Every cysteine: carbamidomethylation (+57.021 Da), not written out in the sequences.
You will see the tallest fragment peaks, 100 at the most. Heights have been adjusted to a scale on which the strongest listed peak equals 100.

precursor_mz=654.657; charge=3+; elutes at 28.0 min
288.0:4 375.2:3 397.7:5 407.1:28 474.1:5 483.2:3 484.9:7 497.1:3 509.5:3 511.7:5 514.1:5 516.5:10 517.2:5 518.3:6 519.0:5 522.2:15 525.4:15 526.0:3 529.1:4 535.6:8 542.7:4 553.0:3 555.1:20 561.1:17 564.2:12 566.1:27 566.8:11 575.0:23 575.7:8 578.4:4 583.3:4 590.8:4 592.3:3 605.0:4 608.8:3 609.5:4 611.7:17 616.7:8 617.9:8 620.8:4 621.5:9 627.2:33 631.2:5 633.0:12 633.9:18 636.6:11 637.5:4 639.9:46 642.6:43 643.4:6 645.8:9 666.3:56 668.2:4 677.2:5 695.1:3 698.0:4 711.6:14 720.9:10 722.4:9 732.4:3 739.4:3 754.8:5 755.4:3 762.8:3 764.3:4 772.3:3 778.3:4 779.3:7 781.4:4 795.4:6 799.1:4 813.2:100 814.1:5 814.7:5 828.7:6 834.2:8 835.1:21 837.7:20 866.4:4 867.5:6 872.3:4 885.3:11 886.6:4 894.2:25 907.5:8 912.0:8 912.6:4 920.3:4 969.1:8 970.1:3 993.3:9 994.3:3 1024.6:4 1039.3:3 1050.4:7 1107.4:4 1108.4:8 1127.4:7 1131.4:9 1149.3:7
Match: M(ox)EKIGFIGTGVM(diox)GSSMIR (80%); M(ox)EKIGFIGTGVMGSSM(diox)IR (10%)
Identified fragments for the leading candidate:
407.1: y7^2
516.5: b10-H2O^2
525.4: b10^2
555.1: y11-H2O^2
564.2: y11^2
566.1: b11-H2O^2
575.0: b5 or b11^2
611.7: y12-H2O^2
633.0: y6-NH3
813.2: y7
814.1: y7 isotope
835.1: b7
837.7: b16^2
885.3: b17-H2O^2
894.2: b17^2 or y8-H2O
912.0: y8
993.3: b9
994.3: b9 isotope
1127.4: y11
1131.4: b11-H2O
1149.3: b11

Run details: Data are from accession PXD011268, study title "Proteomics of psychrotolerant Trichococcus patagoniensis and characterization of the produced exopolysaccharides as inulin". Organism(s): Trichococcus patagoniensis. Sample details: strain: DSM 18806T; material: cells; treatment: growth at 30 °C; extract: French press lysate, in-gel tryptic digest; fraction: gel slice c. The protease here was trypsin. The peptide ions were fragmented by CID; the mass spectrometer was LTQ Orbitrap. Fragment m/z values are accurate only to about 0.5.